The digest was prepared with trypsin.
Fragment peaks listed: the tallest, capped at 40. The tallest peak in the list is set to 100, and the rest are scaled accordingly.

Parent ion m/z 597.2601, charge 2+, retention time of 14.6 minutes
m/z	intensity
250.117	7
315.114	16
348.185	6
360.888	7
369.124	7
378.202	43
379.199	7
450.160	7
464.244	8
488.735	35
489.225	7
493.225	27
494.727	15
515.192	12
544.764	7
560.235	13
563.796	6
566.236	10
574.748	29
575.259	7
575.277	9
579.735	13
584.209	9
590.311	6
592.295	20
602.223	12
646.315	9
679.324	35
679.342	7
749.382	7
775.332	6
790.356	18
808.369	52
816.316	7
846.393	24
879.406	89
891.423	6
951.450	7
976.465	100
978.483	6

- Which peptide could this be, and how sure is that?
  * [Carbamidomethyl]-C[Carbamidomethyl]PAESVDSSGK [fairly confident]

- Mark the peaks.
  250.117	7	none
315.114	16	b(2)
348.185	6	none
360.888	7	none
369.124	7	none
378.202	43	y(4)
379.199	7	none
450.160	7	none
464.244	8	none
488.735	35	y(10)(2+)
489.225	7	none
493.225	27	y(5)
494.727	15	none
515.192	12	b(4)
544.764	7	none
560.235	13	none
563.796	6	none
566.236	10	none
574.748	29	none
575.259	7	y(6)-NH3
575.277	9	none
579.735	13	none
584.209	9	b(5)-H2O
590.311	6	none
592.295	20	y(6)
602.223	12	b(5)
646.315	9	none
679.324	35	y(7)
679.342	7	none
749.382	7	none
775.332	6	none
790.356	18	y(8)-H2O
808.369	52	y(8)
816.316	7	b(7)
846.393	24	none
879.406	89	y(9)
891.423	6	none
951.450	7	none
976.465	100	y(10)
978.483	6	none

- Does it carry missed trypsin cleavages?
  Count: 0.

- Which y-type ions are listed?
  y4, y5, y6, y7, y8, y9 and y10.

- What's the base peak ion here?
  m/z 976.465 is identified as y(10), representing the last 10 residues (PAESVDSSGK), charge 1+.